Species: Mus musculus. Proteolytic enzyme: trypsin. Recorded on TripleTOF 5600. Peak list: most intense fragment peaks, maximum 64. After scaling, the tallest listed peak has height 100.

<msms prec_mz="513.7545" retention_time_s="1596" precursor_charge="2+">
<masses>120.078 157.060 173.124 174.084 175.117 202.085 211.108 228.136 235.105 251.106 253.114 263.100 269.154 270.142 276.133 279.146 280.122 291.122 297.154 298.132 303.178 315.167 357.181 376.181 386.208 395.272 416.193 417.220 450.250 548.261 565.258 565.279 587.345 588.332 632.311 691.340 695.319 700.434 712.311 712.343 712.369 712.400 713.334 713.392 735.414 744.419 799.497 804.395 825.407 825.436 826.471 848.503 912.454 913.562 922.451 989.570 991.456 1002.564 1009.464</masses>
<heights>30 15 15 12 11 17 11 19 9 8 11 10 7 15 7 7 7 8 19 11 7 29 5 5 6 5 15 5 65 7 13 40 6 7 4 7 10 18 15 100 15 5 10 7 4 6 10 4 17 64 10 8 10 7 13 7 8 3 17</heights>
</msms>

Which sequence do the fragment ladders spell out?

With m/z 513.7545 and charge 2+, the precursor has a neutral mass of 1025.494 Da.

Here is the y series, read from the C-terminus and starting from water plus a proton (19.018):
y1 175.117: +156.099 = R
y2 303.178: +128.061 = Q
y3 450.250: +147.072 = F
y4 565.279: +115.029 = D
y5 712.343: +147.064 = F
y6 825.436: +113.093 = L/I
y7 912.454: +87.018 = S
MH+ - last y ion: 114.05 = N

b series from the N-terminal end, starting value H+ (1.007):
b2 202.085: +201.078 = a gap that may be N + S (this step gives no order)
b3 315.167: +113.082 = L/I

Assigned peptide NSLFDFQR, theoretical mass 1025.493 Da. The mass differences alone cannot distinguish L from I.

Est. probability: 99%
Peak annotations:
- y1, 175.117
- y2, 303.178
- y3, 450.250
- y4, 565.279
- y5, 712.343
- y6, 825.436
- y7, 912.454
- b2, 202.085
- b3, 315.167
- y5-NH3, 695.319
- b3-H2O, 297.154
- a2, 174.084
- int. FQ, 276.133
- Imm-F, 120.078